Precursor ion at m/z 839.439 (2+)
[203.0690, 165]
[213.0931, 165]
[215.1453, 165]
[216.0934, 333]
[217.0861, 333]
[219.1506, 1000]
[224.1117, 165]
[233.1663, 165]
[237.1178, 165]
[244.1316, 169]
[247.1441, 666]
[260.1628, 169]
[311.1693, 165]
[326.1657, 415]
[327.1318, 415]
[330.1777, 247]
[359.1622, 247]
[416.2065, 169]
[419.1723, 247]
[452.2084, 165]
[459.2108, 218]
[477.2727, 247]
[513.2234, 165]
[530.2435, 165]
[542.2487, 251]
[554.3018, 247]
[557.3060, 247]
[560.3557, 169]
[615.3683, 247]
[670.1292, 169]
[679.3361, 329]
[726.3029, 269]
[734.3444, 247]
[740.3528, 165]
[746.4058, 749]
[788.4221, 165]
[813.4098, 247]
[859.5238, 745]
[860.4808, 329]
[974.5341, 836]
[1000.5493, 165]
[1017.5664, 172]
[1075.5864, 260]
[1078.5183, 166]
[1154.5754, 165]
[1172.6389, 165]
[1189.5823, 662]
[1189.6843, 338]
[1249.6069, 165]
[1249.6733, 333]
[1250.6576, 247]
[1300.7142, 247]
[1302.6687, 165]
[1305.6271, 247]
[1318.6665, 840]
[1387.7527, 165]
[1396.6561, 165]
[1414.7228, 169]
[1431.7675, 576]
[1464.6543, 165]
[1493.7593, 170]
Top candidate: FVIENTDLSVANSIR
Confidence in the match: fairly confident, 90%
Modified residues: none
Chemical formula: C73H120N20O25
Share of listed intensity explained: 29%
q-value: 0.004
Precursor neutral mass: 1676.863 Da
Stretches of unproven order: F1-V2, E4-N5, D7-L8, S9-R15
Labelled peaks: 219.1506 = a2+, 247.1441 = b2+, 746.4058 = y7+, 974.5341 = y9+, 1075.5864 = y10+, 1318.6665 = y12+, 1414.7228 = y13-NH3+, 1431.7675 = y13+

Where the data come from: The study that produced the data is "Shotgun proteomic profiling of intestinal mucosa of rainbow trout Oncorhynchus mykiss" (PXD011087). Sample organism: Oncorhynchus mykiss. Posterior intestinal mucosa scraped, pooled from 3 fish, lysed in urea/thiourea/CHAPS buffer, FASP digestion with trypsin/Lys-C, iRT peptides spiked; microflow C18 LC on TripleTOF 5600+, information-dependent acquisition (Top-40) for library, SWATH for quantification. Sample details: material: posterior intestinal mucosa; treatment: Yersinia ruckeri biotype 2 (A7959-11) bath exposure; time: 3 days post exposure; extract: FASP tryptic digest. Proteolysis: trypsin. Measured on TripleTOF 5600.